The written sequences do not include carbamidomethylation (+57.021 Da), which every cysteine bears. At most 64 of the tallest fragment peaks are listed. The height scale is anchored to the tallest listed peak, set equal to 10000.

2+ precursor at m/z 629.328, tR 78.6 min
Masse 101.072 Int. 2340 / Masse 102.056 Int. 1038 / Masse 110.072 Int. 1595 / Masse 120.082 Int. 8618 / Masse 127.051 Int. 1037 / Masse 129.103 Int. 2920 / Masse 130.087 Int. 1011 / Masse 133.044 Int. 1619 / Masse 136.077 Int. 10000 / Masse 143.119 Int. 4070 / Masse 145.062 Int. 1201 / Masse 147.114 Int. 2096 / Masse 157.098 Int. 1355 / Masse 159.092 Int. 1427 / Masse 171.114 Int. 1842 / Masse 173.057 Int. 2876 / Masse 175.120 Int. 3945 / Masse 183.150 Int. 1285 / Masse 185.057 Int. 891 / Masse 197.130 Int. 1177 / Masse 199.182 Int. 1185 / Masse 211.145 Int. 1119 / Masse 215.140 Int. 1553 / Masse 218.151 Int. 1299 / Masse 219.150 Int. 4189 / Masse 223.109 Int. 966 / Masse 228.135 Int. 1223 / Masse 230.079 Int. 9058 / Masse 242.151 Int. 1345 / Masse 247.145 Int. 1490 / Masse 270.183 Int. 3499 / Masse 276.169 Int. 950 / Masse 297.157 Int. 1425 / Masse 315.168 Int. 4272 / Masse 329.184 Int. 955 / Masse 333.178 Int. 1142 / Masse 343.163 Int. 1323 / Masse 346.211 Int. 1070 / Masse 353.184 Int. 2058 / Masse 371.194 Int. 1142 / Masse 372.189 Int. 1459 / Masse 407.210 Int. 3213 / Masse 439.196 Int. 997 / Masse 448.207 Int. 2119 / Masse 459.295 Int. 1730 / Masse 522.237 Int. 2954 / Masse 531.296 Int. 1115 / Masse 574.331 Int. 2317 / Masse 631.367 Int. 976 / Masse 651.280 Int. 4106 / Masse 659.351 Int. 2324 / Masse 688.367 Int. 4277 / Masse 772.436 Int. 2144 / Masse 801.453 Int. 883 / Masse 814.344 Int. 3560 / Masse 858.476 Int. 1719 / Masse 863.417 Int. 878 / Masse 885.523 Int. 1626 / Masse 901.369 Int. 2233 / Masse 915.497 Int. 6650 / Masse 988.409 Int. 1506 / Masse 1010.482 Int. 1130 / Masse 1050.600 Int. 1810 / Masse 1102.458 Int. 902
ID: N(+0.98)GGIGGLGGDLQAK
Match confidence: 0.98
Mods: deamidation on N1
Molecular formula: C52H88N16O20
Calculated monoisotopic mass: 1256.6361 Da
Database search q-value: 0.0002
Protein match: Mitochondrial 54S ribosomal protein YmL36 (MRPL36, Q59YH5)
Position in protein: 106-119
Organism: Candida albicans
Interpreted peaks: [(147.114, "y1 +K"), (218.151, "y2 +A"), (346.211, "y3 +Q"), (459.295, "y4 +L"), (688.367, "y7 +GGD"), (801.453, "y8 +L"), (858.476, "y9 +G"), (915.497, "y10 +G"), (173.057, "b2 +N(+0.98)G"), (230.079, "b3 +G"), (343.163, "b4 +I"), (129.103, "y1-18"), (130.087, "y1-17"), (329.184, "y3-17"), (439.196, "b6-18"), (145.062, "a2"), (315.168, "a4"), (228.135, "int(GGI)"), (101.072, "immonium Q")]

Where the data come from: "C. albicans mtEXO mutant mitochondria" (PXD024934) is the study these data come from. Sample origin: Candida albicans. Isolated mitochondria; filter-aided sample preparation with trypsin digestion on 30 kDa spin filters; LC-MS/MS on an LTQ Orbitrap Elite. Experimental condition: material: isolated mitochondria; extract: FASP trypsin digest. The peptides come from proteins digested with trypsin. Acquisition details: instrument LTQ Orbitrap Elite, fragmentation HCD.